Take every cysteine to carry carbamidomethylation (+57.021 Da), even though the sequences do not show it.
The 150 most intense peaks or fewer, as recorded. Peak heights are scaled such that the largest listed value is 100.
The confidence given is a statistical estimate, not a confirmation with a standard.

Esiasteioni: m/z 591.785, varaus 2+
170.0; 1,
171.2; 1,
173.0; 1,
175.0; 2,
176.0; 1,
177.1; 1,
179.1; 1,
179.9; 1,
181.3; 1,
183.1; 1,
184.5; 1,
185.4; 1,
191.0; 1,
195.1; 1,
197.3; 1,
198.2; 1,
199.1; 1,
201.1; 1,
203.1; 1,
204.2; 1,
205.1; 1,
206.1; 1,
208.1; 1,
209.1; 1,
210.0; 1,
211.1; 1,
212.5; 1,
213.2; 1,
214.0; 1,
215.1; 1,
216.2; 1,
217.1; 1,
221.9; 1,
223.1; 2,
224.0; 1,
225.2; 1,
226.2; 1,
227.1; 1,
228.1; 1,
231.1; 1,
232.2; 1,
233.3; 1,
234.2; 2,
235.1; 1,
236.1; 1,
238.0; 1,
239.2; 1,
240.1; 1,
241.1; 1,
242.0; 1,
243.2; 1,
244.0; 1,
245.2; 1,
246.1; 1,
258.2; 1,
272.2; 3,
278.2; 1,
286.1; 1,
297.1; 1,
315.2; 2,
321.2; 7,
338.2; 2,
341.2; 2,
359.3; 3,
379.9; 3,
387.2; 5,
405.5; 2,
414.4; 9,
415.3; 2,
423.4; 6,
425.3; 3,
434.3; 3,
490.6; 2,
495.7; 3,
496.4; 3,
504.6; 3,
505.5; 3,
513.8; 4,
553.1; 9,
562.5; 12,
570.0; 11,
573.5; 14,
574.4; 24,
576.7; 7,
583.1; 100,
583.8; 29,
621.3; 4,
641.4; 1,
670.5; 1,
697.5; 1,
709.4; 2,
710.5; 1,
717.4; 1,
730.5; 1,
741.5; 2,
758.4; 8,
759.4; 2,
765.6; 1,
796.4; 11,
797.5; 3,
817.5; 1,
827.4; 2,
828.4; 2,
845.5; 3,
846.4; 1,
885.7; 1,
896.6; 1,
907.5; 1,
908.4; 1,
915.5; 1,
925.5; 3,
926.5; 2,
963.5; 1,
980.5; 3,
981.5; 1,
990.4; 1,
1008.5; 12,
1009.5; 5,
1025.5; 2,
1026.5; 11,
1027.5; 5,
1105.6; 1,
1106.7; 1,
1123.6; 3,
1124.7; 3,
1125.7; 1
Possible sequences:
1) RTESFHSYR - 0.99
Mods: none
Theoretical neutral mass: 1181.5578 Da
Intensity explained: 54%
Species: Homo sapiens
Assigned peaks:
175.0: y1
425.3: y3
562.5: y4
709.4: y5
796.4: y6
925.5: y7
1026.5: y8
513.8: y8 2+
387.2: b3
621.3: b5
758.4: b6
845.5: b7
1008.5: b8
321.2: y2-NH3
414.4: b7-H2O 2+
359.3: a3
980.5: a8
583.1: parent-H2O 2+
710.5: y5 iso1
759.4: b6 iso1
797.5: y6 iso1
846.4: b7 iso1
1027.5: y8 iso1

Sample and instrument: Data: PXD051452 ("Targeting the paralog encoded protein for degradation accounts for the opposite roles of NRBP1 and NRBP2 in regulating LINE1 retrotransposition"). In terms of species, the sample is from Homo sapiens. Sample details: strain: MCF-7; material: cells; extract: immunoprecipitate, in-gel trypsin digest. Digested with trypsin. Expect fragment mass errors of up to 0.5 m/z.